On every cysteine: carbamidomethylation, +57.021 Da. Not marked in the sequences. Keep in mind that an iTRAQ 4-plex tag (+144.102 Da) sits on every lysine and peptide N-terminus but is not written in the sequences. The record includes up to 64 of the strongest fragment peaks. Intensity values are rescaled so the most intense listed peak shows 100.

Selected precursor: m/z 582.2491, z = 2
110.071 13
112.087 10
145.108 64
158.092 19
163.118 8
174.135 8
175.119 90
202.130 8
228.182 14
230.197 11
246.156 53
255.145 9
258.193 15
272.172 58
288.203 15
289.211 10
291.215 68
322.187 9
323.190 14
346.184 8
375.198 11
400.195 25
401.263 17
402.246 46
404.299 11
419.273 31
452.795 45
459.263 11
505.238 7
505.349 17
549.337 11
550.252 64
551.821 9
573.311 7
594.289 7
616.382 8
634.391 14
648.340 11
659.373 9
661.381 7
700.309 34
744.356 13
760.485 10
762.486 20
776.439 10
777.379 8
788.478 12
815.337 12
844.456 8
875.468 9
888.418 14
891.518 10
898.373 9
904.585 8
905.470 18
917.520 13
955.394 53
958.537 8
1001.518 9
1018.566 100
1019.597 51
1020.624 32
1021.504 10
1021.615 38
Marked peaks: imm(R-NH3) (112.087), tag ion (145.108), y1-NH3 (158.092), a1 (174.135), y1 (175.119), b1 (202.130), b3-CH4SO (400.195), prec-CH4SO²⁺ (550.252), y5 (700.309), y6 (815.337), y7-CH4SO (898.373)
Proposed sequence: GM(ox)DYCTTR
ID confidence: 0.90
Theoretical neutral mass: 1162.4869 Da
Cleavages seen: 4 of 7
Protein: Sperm microtubule inner protein 6 (SPMIP6, Q2MH31)
Residues: 208-215
Organism: Mus musculus
Order taken from the database: Y4-T7

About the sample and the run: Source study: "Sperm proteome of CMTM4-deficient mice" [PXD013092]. The sample was obtained from Mus musculus. Enzyme used for proteolysis: trypsin. What were the spectra measured on? Q Exactive.